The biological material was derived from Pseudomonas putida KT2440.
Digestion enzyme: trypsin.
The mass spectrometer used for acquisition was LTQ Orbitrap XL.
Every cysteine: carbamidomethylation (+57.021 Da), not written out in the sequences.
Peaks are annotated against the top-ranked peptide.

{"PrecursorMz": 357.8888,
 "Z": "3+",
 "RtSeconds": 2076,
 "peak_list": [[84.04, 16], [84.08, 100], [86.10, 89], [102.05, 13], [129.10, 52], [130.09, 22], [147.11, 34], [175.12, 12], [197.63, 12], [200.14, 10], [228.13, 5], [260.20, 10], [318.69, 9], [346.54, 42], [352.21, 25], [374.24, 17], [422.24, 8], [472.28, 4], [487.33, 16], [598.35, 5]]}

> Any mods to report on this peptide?
The answer is no.

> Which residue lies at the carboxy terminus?
Lysine, K.

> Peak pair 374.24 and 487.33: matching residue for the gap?
Taking the difference yields 113.09, in agreement with leucine or isoleucine (L/I), residue mass 113.08.

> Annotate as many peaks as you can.
imm K-NH3: 84.08
imm L/I: 86.10
b2++: 129.10
y1+: 147.11
parent-NH3+++: 352.21
y1-NH3+: 130.09
y3+: 374.24
y4+: 487.33
imm E-H2O: 84.04
imm E: 102.05
internal-KA: 200.14
y2+: 260.20
internal-LN: 228.13
y5-NH3+: 598.35
y8++: 472.28

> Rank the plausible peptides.
KKAEQLNIK [near certain]

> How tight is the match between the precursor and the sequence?
Compared with the calculated m/z (357.8889), the error amounts to -0.2 ppm.

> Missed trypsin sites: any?
2, C-terminal to K1 and K2.

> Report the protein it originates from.
Periplasmic cystine-binding protein (fliY, Q88RA6), residues 133 to 141.

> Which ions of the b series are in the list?
b2.